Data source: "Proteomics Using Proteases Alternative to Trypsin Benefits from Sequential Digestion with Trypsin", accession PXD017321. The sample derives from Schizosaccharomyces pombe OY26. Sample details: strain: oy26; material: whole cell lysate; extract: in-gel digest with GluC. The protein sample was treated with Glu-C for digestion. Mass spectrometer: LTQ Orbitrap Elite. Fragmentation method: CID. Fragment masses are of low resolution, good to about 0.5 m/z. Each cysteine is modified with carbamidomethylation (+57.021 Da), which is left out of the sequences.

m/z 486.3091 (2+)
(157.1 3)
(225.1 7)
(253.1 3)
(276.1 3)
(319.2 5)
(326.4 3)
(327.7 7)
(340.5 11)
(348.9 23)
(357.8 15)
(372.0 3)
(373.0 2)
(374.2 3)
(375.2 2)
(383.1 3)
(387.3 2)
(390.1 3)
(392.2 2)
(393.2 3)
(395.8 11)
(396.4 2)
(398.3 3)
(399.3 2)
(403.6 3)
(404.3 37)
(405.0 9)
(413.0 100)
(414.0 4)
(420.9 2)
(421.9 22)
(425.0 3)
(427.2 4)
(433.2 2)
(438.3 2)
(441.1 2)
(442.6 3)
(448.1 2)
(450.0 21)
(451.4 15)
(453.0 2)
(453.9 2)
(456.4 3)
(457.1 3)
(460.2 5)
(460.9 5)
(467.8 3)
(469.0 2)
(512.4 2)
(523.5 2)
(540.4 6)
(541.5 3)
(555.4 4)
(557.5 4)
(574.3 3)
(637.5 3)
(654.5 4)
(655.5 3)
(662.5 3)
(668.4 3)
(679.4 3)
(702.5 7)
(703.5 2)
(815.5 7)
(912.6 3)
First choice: RLKAARKE (0.99)
Modifications: none | Calculated monoisotopic mass: 970.6036 Da | Precursor error: +0.1 ppm | Explained intensity: 41% | From protein: Heat shock protein 104 (hsp104, O94641) | Position in protein: 444-451 | Organism: Schizosaccharomyces pombe | Measured neutral mass: 970.604 Da
Labelled peaks: 413.0 = b7++; 348.9 = b6++; 451.4 = b4-H2O; 702.5 = y6; 815.5 = y7; 540.4 = b5; 574.3 = y5; 276.1 = y2; 253.1 = b2-NH3; 679.4 = b6-NH3; 541.5 = b5 iso1; 398.3 = b3; 703.5 = y6 iso1